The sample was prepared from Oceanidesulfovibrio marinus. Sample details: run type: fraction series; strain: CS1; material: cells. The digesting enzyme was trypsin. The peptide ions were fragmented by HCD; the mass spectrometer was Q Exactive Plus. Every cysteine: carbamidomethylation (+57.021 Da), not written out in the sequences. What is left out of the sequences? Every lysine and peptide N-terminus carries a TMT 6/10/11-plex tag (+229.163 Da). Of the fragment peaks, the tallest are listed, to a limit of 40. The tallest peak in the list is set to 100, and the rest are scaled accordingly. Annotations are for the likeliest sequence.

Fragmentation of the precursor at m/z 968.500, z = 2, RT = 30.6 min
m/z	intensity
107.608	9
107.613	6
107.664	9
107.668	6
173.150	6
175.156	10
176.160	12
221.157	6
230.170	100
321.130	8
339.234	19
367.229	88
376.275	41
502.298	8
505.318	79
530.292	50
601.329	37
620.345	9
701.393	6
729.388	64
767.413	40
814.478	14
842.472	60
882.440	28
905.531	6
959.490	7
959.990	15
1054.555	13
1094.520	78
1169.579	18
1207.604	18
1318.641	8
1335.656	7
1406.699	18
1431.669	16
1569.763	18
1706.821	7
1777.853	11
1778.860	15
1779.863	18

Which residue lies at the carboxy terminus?
The residue is lysine (K).

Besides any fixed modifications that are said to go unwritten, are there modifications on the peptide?
No modifications to list.

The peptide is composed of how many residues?
12 residues long.

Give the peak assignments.
376.275 is y1+, 505.318 is y2+, 620.345 is y3+, 767.413 is y4+, 882.440 is y5+, 1094.520 is y7+, 1207.604 is y8+, 1335.656 is y9+, 1406.699 is y10+, 1569.763 is y11+, 367.229 is b1+, 530.292 is b2+, 601.329 is b3+, 729.388 is b4+, 842.472 is b5+, 1054.555 is b7+, 1169.579 is b8+, 1431.669 is b10+, 1318.641 is y9-NH3+, 339.234 is a1+, 502.298 is a2+, 701.393 is a4+, 814.478 is a5+, 959.490 is precursor-H2O++, 959.990 is precursor-NH3++, 230.170 is whole tag

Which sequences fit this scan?
HYAQLPDDFDEK
Confidence: 0.99

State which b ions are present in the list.
b1, b2, b3, b4, b5, b7, b8 and b10.